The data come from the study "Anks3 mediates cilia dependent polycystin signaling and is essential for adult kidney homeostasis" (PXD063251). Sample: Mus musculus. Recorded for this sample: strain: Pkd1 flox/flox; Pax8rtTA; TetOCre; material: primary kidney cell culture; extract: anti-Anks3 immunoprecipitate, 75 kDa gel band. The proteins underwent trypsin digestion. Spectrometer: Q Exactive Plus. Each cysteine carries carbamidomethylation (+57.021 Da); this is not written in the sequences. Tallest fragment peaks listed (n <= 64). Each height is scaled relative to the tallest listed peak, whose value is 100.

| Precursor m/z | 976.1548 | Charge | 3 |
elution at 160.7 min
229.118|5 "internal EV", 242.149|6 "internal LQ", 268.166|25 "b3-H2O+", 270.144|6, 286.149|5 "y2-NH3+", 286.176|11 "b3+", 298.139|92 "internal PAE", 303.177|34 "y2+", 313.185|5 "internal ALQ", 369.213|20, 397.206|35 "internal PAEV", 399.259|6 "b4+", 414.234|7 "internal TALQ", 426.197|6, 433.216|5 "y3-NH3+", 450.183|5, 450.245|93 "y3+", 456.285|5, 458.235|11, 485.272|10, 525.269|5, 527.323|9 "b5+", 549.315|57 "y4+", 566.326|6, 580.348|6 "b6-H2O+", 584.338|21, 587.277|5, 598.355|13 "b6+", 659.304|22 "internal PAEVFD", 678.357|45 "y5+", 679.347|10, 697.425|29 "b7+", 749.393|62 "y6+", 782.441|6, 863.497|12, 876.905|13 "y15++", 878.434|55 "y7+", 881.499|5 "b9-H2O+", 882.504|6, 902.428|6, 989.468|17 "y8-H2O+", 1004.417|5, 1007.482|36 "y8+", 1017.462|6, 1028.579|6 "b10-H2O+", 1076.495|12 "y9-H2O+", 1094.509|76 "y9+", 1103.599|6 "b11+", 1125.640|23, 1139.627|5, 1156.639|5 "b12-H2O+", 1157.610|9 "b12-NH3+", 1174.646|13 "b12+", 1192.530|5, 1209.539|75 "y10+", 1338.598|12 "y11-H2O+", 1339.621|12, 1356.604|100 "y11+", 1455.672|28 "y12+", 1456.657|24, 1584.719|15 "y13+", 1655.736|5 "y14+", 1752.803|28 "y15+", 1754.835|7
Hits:
1. LTALQAVTTFGAPAEVFDSEEAEVFQR | 99%
PTMs: none
Formula: C131H200N32O44
Calculated monoisotopic mass: 2925.4396 Da
Intensity explained: 83%
Cleavages seen: 20 of 26
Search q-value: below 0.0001
Source protein: Bromodomain-containing protein 7 (Brd7, O88665)
Neutral mass: 2925.443 Da
Stretches of unproven order: L1-A3, T8-G11, Q26-R27